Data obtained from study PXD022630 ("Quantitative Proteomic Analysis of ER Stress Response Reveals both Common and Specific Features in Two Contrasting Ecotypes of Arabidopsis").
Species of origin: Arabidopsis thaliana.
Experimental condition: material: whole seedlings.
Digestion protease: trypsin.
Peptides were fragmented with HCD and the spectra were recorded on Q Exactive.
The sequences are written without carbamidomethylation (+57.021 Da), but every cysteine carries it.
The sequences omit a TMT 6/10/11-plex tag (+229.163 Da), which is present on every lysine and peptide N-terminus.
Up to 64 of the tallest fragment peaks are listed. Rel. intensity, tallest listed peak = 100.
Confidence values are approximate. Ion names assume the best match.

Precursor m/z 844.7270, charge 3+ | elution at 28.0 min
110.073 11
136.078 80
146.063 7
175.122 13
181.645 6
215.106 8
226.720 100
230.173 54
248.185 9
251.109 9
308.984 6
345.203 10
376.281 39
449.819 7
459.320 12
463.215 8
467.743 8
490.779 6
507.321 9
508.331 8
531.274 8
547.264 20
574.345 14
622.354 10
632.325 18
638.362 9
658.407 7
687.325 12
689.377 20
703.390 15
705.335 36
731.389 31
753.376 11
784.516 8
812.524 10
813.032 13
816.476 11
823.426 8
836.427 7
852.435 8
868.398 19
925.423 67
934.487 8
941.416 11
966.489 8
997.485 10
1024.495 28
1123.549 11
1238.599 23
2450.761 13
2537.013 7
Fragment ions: y1 (376.28) | y4 (753.38) | b1 (345.20) | b3 (547.26) | b5 (705.34) | b6 (868.40) | b7 (925.42) | b8 (1024.50) | b9 (1123.55) | b10 (1238.60) | y2-CH4SO (459.32) | y3-CH4SO (574.35) | y4-CH4SO (689.38) | y5-CH4SO (852.44) | y6-CH4SO (966.49) | b5-H2O (687.33) | int(VD) (215.11) | imm Y (136.08) | intact tag (230.17)
Leading candidate: DSDGTYGVVDYTNYDDM[Oxidation]K (prob. 99%)
Modifications: oxidation on M17; Monoisotopic mass: 2531.1416 Da; Matched intensity: 54%; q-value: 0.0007